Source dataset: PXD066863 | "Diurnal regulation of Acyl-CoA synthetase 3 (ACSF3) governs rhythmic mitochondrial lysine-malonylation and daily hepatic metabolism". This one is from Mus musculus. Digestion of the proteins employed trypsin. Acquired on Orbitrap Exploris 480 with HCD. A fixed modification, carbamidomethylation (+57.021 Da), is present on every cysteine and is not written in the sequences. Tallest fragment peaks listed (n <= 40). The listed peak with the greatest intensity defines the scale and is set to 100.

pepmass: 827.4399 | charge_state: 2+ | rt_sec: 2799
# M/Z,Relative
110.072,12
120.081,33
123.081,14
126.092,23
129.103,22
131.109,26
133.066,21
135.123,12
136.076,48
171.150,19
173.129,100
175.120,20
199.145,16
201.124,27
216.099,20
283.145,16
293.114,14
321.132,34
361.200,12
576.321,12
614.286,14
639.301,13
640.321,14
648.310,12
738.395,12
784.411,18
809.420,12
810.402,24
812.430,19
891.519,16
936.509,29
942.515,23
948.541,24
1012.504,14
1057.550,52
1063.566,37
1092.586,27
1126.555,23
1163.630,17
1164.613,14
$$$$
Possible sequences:
  VVYEAGVFNVTAGHGK(+6)	highly likely, 85%
PTMs: a heavy SILAC label on K16; Precursor mass error: +2.1 ppm; Backbone bonds with an ion: 5 of 15; Source protein: Dihydropyrimidinase (Dpys, Q9EQF5); Species: Mus musculus; Measured neutral mass: 1652.865 Da; Order not shown by the fragments: Y3-E4, G6-V7, F8-V10, T11-K16
Peaks accounted for: y6 at 576.321; y9 at 936.509; y11 at 1092.586; y12 at 1163.630; b2 at 199.145; y1-H2O at 135.123; a2 at 171.150; H immonium at 110.072; F immonium at 120.081; Y immonium at 136.076